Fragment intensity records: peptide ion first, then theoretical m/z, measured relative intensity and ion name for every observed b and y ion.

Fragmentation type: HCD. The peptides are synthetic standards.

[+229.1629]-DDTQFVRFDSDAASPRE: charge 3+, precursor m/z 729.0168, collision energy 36
[148.060, 3] <y1+>
[304.162, 2] <y2+>
[345.197, 15] <b1+>
[401.214, 18] <y3+>
[460.224, 53] <b2+>
[488.246, 10] <y4+>
[546.288, 23] <b7++>
[559.283, 10] <y5+>
[561.272, 12] <b3+>
[619.822, 4] <b8++>
[625.792, 4] <y11++>
[630.321, 96] <y6+>
[675.326, 3] <y12++>
[677.335, 75] <b9++>
[689.330, 47] <b4+>
[720.852, 4] <b10++>
[745.348, 8] <y7+>
[748.860, 4] <y13++>
[778.365, 100] <b11++>
[812.889, 3] <y14++>
[813.883, 24] <b12++>
[832.380, 40] <y8+>
[836.399, 30] <b5+>
[849.402, 24] <b13++>
[863.413, 36] <y15++>
[892.918, 24] <b14++>
[920.927, 11] <y16++>
[935.467, 9] <b6+>
[941.444, 4] <b15++>
[947.406, 13] <y9+>
[1094.475, 13] <y10+>

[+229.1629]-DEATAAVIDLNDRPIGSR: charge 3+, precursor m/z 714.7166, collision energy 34
[175.119, 13] <y1+>
[262.151, 1] <y2+>
[265.158, 1] <y5++>
[319.172, 3] <y3+>
[343.209, 68] <y6++>
[345.197, 8] <b1+>
[400.722, 2] <y7++>
[457.744, 2] <y8++>
[474.240, 9] <b2+>
[514.286, 100] <y9++>
[529.309, 22] <y5+>
[545.277, 5] <b3+>
[571.799, 3] <y10++>
[646.325, 7] <b4+>
[677.875, 2] <y12++>
[685.410, 5] <y6+>
[713.394, 3] <y13++>
[717.362, 19] <b5+>
[748.913, 4] <y14++>
[788.399, 36] <b6+>
[799.436, 5] <y15++>
[800.437, 2] <y7+>
[807.420, 12] <b13++>
[834.955, 9] <y16++>
[887.467, 21] <b7+>
[899.476, 12] <y17++>
[912.489, 2] <b15++>
[940.999, 2] <b16++>
[984.515, 12] <b17++>
[1000.551, 5] <b8+>
[1027.564, 2] <y9+>
[1115.578, 24] <b9+>
[1228.662, 2] <b10+>
[1457.732, 9] <b12+>

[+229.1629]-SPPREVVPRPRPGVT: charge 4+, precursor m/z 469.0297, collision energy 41
[120.066, 38] <y1+>
[219.134, 3] <y2+>
[317.202, 100] <b1+>
[334.208, 16] <b4++>
[373.208, 8] <y4+>
[398.729, 30] <b5++>
[414.255, 6] <b2+>
[416.586, 22] <b9+++>
[440.262, 9] <y8++>
[448.264, 45] <b6++>
[448.936, 2] <b10+++>
[454.937, 3] <y12+++>
[487.288, 12] <y13+++>
[489.796, 7] <y9++>
[497.798, 37] <b7++>
[500.970, 3] <b11+++>
[519.639, 9] <y14+++>
[533.321, 4] <b12+++>
[539.330, 21] <y10++>
[546.324, 9] <b8++>
[552.328, 10] <b13+++>
[585.351, 2] <b14+++>
[603.851, 18] <y11++>
[626.362, 27] <y6+>
[672.901, 2] <b10++>
[879.516, 2] <y8+>

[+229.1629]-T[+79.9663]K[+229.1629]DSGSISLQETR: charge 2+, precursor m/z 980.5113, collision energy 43
[175.119, 68] <y1+>
[276.167, 100] <y2+>
[405.209, 8] <y3+>
[533.268, 11] <y4+>
[646.352, 9] <y5+>
[733.384, 12] <y6+>
[775.423, 6] <y12++>
[846.468, 6] <y7+>
[933.500, 6] <y8+>
[990.521, 9] <y9+>
[1077.553, 70] <y10+>
[1192.580, 6] <y11+>

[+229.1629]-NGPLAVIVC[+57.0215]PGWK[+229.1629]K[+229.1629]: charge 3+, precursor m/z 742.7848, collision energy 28
[344.213, 26] <b1+>
[376.276, 58] <y1+>
[401.235, 26] <b2+>
[537.347, 100] <y5++>
[611.371, 11] <b4+>
[617.363, 58] <y6++>
[666.897, 26] <y7++>
[682.409, 37] <b5+>
[723.439, 32] <y8++>
[772.973, 21] <y9++>
[781.477, 68] <b6+>
[808.492, 11] <y10++>
[894.561, 26] <b7+>
[942.071, 21] <y13++>
[993.629, 32] <b8+>
[1073.687, 42] <y5+>
[1153.660, 16] <b9+>
[1233.718, 21] <y6+>

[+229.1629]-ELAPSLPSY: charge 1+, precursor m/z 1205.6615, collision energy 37
[182.081, 1] <y1+>
[269.113, 6] <y2+>
[359.213, 85] <b1+>
[366.166, 24] <y3+>
[472.297, 100] <b2+>
[479.250, 2] <y4+>
[543.334, 96] <b3+>
[640.387, 9] <b4+>
[663.335, 1] <y6+>
[727.419, 35] <b5+>
[840.503, 5] <b6+>

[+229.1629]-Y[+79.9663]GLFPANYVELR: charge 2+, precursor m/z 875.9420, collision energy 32
[175.119, 52] <y1+>
[288.203, 69] <y2+>
[417.246, 15] <y3+>
[473.200, 23] <b1+>
[516.314, 8] <y4+>
[530.221, 14] <b2+>
[643.305, 43] <b3+>
[679.377, 9] <y5+>
[790.374, 100] <b4+>
[793.420, 8] <y6+>
[864.457, 7] <y7+>
[887.427, 3] <b5+>
[958.464, 11] <b6+>
[961.510, 78] <y8+>
[1072.507, 18] <b7+>
[1108.579, 21] <y9+>
[1221.663, 5] <y10+>
[1235.570, 8] <b8+>
[1278.684, 18] <y11+>
[1334.638, 9] <b9+>
[1463.681, 17] <b10+>
[1576.765, 13] <b11+>

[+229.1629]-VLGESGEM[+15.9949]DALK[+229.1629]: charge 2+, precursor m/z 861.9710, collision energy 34
[329.239, 100] <b1+>
[376.276, 84] <y1+>
[442.323, 49] <b2+>
[489.360, 20] <y2+>
[499.344, 22] <b3+>
[560.397, 84] <y3+>
[628.387, 39] <b4+>
[675.424, 22] <y4+>
[772.440, 8] <b6+>
[822.459, 16] <y5+>
[901.483, 17] <b7+>
[1095.555, 9] <y8+>
[1163.545, 13] <b9+>
[1281.619, 8] <y10+>
[1347.666, 7] <b11+>
[1394.703, 8] <y11+>

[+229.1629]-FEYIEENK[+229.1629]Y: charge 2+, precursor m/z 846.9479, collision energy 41
[377.239, 38] <b1+>
[506.281, 100] <b2+>
[539.339, 16] <y2+>
[653.382, 19] <y3+>
[669.345, 76] <b3+>
[782.425, 46] <y4+>
[911.467, 52] <y5+>
[1024.551, 7] <y6+>
[1040.514, 19] <b6+>
[1154.557, 9] <b7+>
[1187.615, 6] <y7+>
[1316.657, 4] <y8+>

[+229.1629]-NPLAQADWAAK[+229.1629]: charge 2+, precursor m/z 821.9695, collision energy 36
[344.213, 100] <b1+>
[376.276, 51] <y1+>
[410.232, 6] <y5++>
[441.266, 16] <b2+>
[447.313, 37] <y2+>
[518.350, 27] <y3+>
[554.350, 29] <b3+>
[625.387, 24] <b4+>
[650.367, 4] <y10++>
[704.429, 46] <y4+>
[753.446, 16] <b5+>
[819.456, 14] <y5+>
[824.483, 7] <b6+>
[890.493, 17] <y6+>
[939.510, 23] <b7+>
[1018.552, 9] <y7+>
[1089.589, 10] <y8+>
[1125.589, 4] <b8+>
[1196.626, 4] <b9+>
[1299.726, 11] <y10+>

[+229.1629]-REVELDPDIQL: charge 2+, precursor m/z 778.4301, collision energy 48
[132.102, 20] <y1+>
[260.160, 4] <y2+>
[386.271, 22] <b1+>
[428.758, 15] <b5++>
[486.272, 100] <b6++>
[515.314, 14] <b2+>
[592.311, 13] <b8++>
[614.382, 6] <b3+>
[743.425, 44] <b4+>
[856.509, 16] <b5+>
[971.536, 67] <b6+>
[1183.616, 11] <b8+>

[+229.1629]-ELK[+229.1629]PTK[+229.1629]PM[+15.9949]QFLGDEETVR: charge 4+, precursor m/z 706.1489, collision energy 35
[175.119, 80] <y1+>
[274.187, 13] <y2+>
[359.213, 33] <b1+>
[375.235, 40] <y3+>
[415.281, 60] <b3++>
[462.309, 40] <b6+++>
[472.297, 20] <b2+>
[504.278, 33] <y4+>
[514.331, 13] <b5++>
[543.672, 13] <b8+++>
[586.358, 13] <b9+++>
[633.320, 100] <y5+>
[635.381, 20] <b10+++>
[673.076, 7] <b11+++>
[692.960, 27] <b6++>
[730.425, 20] <b13+++>
[748.347, 13] <y6+>
[773.439, 13] <b14+++>
[805.369, 93] <y7+>
[816.453, 13] <b15+++>
[829.555, 20] <b3+>
[883.159, 7] <b17+++>
[918.453, 53] <y8+>
[997.017, 7] <y15++>
[1065.521, 40] <y9+>
[1193.580, 20] <y10+>
[1224.177, 20] <b15++>
[1437.668, 7] <y12+>

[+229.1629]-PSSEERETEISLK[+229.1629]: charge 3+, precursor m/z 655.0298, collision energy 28
[376.276, 30] <y1+>
[414.255, 4] <b2+>
[458.240, 12] <b6++>
[489.360, 10] <y2+>
[522.762, 5] <b7++>
[576.392, 33] <y3+>
[602.859, 26] <y8++>
[630.330, 46] <b4+>
[637.807, 34] <b9++>
[667.380, 100] <y9++>
[689.476, 22] <y4+>
[694.349, 7] <b10++>
[737.865, 6] <b11++>
[759.372, 10] <b5+>
[775.417, 3] <y11++>
[794.407, 7] <b12++>
[818.933, 7] <y12++>
[919.566, 4] <y6+>